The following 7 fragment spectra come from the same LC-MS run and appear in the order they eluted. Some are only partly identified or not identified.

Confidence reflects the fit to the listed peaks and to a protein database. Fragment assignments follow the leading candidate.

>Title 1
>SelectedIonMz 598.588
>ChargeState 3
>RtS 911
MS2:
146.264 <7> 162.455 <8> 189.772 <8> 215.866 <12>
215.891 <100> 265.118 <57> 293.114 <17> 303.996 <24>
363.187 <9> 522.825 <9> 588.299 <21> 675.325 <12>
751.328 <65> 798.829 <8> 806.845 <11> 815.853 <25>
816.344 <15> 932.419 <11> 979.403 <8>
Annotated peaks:
265.12  a2
293.11  b2
363.19  y3
588.30  y5
675.33  y6
751.33  y13^2+
806.85  y14-H2O^2+
815.85  y14^2+
932.42  y8
Candidate: YESTDHEEQSPQSEK
Certainty: 90%
Not ruled out: none found

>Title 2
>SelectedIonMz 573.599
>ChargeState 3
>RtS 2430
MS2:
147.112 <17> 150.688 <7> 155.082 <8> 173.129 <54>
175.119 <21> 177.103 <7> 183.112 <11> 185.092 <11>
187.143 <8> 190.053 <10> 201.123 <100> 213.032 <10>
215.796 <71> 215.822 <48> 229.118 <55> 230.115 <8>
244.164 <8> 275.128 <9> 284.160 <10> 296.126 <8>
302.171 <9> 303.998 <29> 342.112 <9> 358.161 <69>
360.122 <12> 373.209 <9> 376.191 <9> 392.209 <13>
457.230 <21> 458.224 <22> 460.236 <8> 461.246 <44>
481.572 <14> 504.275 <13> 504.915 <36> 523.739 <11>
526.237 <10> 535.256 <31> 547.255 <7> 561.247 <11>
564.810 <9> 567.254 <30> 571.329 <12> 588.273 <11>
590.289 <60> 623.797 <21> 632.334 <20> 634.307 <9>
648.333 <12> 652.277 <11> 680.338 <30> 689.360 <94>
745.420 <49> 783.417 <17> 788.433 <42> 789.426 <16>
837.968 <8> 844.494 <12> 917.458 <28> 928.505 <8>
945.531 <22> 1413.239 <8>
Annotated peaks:
175.12  y1
185.09  a2
296.13  b3-CH4SO
342.11  b3-H2O
360.12  b3
376.19  y4
523.74  y10^2+
535.26  y15^3+
567.25  y11^2+
588.27  y6-CH4SO
623.80  y12^2+
652.28  y6
680.34  y13^2+
Candidate: DPM[+15.9949]LLSGTHVM[+15.9949]EGSGR
Certainty: 90%
Not ruled out: none found
Likely co-fragmented peptide: DLEVVEGSAAR, 2+, precursor 573.29. Ions: b2 229.12, b3 358.16, b4 457.23, y5 461.25, y6 590.29, y7 689.36

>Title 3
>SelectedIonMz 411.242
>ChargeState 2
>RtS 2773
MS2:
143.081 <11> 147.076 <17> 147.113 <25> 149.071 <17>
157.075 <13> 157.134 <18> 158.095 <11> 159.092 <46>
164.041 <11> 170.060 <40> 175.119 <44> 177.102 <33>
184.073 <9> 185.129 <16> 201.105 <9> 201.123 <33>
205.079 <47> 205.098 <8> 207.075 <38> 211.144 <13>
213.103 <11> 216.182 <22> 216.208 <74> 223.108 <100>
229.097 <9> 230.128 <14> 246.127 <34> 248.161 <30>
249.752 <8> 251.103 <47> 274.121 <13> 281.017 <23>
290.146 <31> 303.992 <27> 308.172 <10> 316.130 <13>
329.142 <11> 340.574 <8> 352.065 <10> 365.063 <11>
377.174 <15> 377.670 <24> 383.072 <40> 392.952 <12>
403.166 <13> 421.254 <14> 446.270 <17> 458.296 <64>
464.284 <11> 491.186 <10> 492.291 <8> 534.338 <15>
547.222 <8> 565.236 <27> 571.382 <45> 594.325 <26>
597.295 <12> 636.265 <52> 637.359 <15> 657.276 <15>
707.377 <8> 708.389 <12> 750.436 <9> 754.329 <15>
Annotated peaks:
147.11  y1
223.11  a2
248.16  y2
251.10  b2
458.30  y4
571.38  y5
Candidate: SYIPLTK
Certainty: 85%
Not ruled out: none of these (15%)

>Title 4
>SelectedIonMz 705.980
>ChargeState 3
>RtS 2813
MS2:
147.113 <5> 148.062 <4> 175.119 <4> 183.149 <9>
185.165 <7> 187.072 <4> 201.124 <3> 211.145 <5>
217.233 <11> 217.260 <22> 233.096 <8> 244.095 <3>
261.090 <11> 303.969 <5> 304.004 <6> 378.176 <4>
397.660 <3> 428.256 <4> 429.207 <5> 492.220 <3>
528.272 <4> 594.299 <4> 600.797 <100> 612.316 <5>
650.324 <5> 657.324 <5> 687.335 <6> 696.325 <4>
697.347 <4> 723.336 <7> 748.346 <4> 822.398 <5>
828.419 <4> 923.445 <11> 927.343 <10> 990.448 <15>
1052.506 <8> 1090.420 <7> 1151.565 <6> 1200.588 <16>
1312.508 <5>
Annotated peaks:
147.11  y1
378.18  y3
492.22  y4
528.27  b6
657.32  b7
927.34  y7
1090.42  y8
Candidate: VSQAAAELQQYC[+57.0215]M[+15.9949]QNAC[+57.0215]K
Certainty: 90%
Not ruled out: none found

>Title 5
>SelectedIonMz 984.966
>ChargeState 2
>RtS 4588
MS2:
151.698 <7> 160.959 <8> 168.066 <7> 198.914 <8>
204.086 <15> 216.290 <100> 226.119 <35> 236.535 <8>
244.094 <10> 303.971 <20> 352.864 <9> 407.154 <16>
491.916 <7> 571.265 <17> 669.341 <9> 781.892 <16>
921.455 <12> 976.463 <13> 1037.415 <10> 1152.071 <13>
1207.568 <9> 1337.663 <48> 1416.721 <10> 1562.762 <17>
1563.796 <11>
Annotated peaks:
244.09  b2
407.15  b3
669.34  y12^2+
781.89  y14^2+
976.46  precursor-NH3^2+
1337.66  y12
1562.76  y14
Candidate: QDYPQPSDLSTFVNETK
Certainty: 60%
Not ruled out: none of these (40%)

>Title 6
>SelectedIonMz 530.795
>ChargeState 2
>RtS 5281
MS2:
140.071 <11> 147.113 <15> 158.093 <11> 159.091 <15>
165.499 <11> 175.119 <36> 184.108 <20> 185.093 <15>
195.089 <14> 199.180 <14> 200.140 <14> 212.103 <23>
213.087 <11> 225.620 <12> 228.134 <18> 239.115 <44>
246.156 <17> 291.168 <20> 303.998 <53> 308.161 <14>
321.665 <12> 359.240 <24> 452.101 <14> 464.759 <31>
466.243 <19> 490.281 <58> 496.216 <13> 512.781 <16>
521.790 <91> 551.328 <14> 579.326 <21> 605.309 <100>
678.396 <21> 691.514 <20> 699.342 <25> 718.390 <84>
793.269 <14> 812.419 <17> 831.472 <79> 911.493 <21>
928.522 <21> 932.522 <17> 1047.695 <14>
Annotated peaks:
158.09  y1-NH3
175.12  y1
212.10  b2-H2O
213.09  b2-NH3
246.16  y2
359.24  y3
490.28  y4
521.79  precursor-H2O^2+
605.31  y5
718.39  y6
831.47  y7
932.52  y8
Candidate: QTLLDMIAR
Certainty: 99%
Not ruled out: none found

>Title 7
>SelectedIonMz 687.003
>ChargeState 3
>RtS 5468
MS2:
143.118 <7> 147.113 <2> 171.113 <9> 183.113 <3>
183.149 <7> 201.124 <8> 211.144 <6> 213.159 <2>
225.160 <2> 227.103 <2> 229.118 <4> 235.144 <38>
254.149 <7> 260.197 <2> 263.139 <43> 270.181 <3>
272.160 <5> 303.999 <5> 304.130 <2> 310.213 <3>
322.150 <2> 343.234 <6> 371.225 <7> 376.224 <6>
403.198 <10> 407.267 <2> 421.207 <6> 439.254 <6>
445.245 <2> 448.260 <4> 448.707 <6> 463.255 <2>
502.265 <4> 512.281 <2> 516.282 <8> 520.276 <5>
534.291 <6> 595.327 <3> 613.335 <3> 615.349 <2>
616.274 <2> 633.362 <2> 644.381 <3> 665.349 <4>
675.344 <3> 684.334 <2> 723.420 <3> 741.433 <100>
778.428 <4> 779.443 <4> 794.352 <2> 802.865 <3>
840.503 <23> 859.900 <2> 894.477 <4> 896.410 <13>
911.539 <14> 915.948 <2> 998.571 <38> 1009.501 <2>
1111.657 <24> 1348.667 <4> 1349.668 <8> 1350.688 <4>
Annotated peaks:
201.12  a2
229.12  b2
322.15  y2
616.27  y10^2+
794.35  y13-NH3^2+
802.87  y13^2+
915.95  y15^2+
Candidate: EVLLEMIHSIQNSQDM[+15.9949]R
Certainty: 45%
Not ruled out: none of these (55%)
Likely co-fragmented peptide: YVISAVPPVLGMK, 2+, precursor 687.40. Ions: y1 147.11, b2 263.14, b3 376.22, y4 448.26, b4 463.26, b5 534.29, b6 633.36, y6 644.38, y7 741.43, y8 840.50, y9 911.54, y10 998.57, y11 1111.66

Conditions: Sample source (organism): Bos taurus. Digestion protease: trypsin. Recorded with HCD fragmentation (instrument: Q Exactive HF).